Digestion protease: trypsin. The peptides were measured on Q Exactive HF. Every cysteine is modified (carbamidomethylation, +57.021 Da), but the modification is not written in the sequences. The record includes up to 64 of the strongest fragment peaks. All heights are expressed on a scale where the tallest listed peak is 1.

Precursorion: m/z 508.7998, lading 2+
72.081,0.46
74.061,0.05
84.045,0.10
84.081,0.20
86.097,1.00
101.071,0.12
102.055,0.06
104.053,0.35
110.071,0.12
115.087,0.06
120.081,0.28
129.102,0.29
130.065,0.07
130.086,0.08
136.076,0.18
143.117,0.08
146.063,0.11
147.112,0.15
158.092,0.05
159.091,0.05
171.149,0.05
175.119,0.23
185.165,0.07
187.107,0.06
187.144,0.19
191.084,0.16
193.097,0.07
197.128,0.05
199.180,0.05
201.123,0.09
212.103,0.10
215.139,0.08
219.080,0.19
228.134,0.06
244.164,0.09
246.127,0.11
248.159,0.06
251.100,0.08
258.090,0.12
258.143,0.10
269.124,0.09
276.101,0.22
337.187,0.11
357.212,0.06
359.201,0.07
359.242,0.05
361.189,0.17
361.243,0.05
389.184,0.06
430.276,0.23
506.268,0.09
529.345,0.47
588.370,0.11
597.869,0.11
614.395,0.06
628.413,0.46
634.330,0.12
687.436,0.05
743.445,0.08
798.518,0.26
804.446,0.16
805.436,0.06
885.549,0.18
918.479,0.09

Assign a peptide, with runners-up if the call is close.
1. MSGLVVAALR, confident

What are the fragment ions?
175.119 = y1 | 359.242 = y3 | 430.276 = y4 | 529.345 = y5 | 628.413 = y6 | 798.518 = y8 | 885.549 = y9 | 219.080 = b2 | 276.101 = b3 | 389.184 = b4 | 158.092 = y1-NH3 | 258.090 = b3-H2O | 191.084 = a2 | 361.189 = a4 | 258.143 = internal SGL | 357.212 = internal SGLV | 72.081 = Imm-V | 86.097 = Imm-L/I | 104.053 = Imm-M

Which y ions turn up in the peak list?
y1, y3, y4, y5, y6, y8 and y9.

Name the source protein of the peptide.
H15 domain-containing protein (100116183, A0A7M7G1N2), residues 10 to 19.

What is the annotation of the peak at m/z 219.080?
The annotation at m/z 219.080 is b2, which stands for the first 2 residues (MS), charge 1+.

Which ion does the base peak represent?
m/z 86.097 represents Imm-L/I, namely the immonium ion of leucine or isoleucine.